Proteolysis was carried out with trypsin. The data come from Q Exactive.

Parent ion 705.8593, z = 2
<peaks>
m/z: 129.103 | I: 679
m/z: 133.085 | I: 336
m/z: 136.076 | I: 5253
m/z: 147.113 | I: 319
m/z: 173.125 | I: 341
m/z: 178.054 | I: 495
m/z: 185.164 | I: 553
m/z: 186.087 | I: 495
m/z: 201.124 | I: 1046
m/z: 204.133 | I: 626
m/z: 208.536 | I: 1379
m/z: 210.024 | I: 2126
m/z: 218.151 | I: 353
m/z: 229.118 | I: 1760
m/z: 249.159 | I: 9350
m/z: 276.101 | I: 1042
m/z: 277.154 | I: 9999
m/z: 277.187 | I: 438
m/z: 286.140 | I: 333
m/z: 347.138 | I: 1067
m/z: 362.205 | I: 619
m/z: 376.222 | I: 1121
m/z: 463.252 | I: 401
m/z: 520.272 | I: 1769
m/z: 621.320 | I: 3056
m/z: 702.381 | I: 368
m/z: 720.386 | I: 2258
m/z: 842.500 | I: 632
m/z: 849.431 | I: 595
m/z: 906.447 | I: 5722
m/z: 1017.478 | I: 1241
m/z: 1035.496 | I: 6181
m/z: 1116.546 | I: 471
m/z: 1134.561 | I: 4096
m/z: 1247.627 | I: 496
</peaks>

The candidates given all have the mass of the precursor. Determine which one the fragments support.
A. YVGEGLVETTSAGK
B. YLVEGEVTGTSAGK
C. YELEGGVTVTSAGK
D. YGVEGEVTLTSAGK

B; YLVEGEVTGTSAGK. b and y ion matches: 5 for A, 13 for B, 5 for C and 5 for D.

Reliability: secure, 99%
Peak identities:
mz,ion
129.103,y1-H2O+
136.076,immonium Y
147.113,y1+
201.124,int(VT)
204.133,y2+
229.118,int(VE)
249.159,a2+
277.154,b2+
286.140,int(VEG)
362.205,y4+
376.222,b3+
463.252,y5+
520.272,y6+
621.320,y7+
702.381,y8-H2O+
720.386,y8+
849.431,y9+
906.447,y10+
1017.478,y11-H2O+
1035.496,y11+
1116.546,y12-H2O+
1134.561,y12+